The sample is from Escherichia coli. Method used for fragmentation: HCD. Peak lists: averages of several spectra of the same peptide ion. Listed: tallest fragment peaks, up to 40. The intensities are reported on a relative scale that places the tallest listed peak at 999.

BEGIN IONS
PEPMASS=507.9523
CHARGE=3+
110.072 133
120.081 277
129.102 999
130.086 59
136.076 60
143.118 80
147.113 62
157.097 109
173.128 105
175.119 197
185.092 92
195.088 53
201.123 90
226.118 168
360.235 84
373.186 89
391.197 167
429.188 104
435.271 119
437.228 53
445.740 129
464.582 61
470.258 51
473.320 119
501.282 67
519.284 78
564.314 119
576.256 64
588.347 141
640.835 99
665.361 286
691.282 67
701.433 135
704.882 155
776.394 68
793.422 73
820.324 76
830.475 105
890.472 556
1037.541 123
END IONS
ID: LKDKFPQTELFR
Confidence: firm, 99%
Runners-up: none in contention
Molecular formula: C71H112N18O19
Theoretical neutral mass: 1520.8351 Da
Matched intensity: 49%
Bond coverage: 9 of 11
Residues the ladder does not order: D3-K4, L10-F11
Peaks accounted for:
175.119: y1
435.271: y3
564.314: y4
665.361: y5
793.422: y6
890.472: y7
445.740: y7(2+)
1037.541: y8
640.835: y10(2+)
704.882: y11(2+)
470.258: y11(3+)
776.394: y6-17
437.228: y7-17(2+)
226.118: internal PQ
373.186: internal FPQ
391.197: internal DKF
501.282: internal KFPQ
120.081: imm F